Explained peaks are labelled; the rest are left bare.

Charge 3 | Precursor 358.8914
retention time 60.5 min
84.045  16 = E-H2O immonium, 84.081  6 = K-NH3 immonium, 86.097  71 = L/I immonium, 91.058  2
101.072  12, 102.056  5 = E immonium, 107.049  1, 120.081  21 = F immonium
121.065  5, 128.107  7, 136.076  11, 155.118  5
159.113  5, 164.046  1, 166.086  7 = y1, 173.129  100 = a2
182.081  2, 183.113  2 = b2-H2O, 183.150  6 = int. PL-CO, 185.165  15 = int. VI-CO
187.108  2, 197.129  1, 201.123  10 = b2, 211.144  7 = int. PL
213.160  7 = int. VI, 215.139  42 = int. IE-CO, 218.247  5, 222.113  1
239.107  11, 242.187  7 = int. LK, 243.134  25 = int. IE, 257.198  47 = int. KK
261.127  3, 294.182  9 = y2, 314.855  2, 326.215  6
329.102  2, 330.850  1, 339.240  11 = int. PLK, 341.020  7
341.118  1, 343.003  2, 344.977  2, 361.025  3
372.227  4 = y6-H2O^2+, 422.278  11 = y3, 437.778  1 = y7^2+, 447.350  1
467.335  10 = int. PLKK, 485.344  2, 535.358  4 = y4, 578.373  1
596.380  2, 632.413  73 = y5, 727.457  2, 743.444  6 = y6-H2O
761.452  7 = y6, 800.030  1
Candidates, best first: {"TVIEPLKKF": "99%"}
Modifications: none; Elemental formula: C52H87N11O13; Theoretical neutral mass: 1073.6485 Da; Intensity explained: 83%; Observed mass: 1073.652 Da; Residues whose order the peaks leave open: T1-V2

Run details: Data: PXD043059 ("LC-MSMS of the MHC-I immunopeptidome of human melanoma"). The sample material stems from Homo sapiens. Measurement was carried out with no protease digestion. Acquisition instrument: orbitrap.